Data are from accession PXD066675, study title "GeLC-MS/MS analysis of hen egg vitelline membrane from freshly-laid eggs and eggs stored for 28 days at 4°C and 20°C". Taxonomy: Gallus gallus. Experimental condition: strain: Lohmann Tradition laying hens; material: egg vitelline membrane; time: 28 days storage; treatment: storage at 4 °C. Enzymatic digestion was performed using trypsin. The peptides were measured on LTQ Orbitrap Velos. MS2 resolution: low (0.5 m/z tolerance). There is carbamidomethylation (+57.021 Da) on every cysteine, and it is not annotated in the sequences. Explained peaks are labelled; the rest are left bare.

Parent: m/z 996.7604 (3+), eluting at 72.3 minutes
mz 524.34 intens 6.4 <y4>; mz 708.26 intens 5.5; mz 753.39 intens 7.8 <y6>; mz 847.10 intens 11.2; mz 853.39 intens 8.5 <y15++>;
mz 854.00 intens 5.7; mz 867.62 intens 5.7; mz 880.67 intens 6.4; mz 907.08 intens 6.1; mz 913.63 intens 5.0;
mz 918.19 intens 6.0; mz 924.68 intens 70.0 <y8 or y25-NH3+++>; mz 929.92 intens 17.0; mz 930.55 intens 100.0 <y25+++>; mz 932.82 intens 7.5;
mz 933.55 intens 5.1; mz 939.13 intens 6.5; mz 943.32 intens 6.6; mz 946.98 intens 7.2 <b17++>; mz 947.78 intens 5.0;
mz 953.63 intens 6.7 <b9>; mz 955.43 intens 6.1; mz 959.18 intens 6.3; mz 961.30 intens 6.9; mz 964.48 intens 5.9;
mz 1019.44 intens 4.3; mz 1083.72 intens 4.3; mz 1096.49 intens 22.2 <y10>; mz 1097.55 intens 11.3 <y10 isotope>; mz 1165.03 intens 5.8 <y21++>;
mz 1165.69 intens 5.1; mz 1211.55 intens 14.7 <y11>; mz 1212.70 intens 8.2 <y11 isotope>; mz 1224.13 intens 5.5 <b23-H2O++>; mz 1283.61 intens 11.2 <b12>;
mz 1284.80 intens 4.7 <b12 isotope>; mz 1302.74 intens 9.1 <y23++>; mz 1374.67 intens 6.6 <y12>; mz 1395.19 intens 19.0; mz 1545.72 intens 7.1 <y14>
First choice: LSPSFQGHVCGLCGNYDGN(+0.98)GNNDFTTR (confidence 95%)
Molecular formula: C124H182N38O45S2
Mass error: +1.0 ppm
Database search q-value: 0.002
Organism: Gallus gallus
Order not shown by the fragments: L1-S2, P3-S4, F5-Q6, G7-V9, C10-L12, G14-N15, G18-N21, N22-D23, F24-R27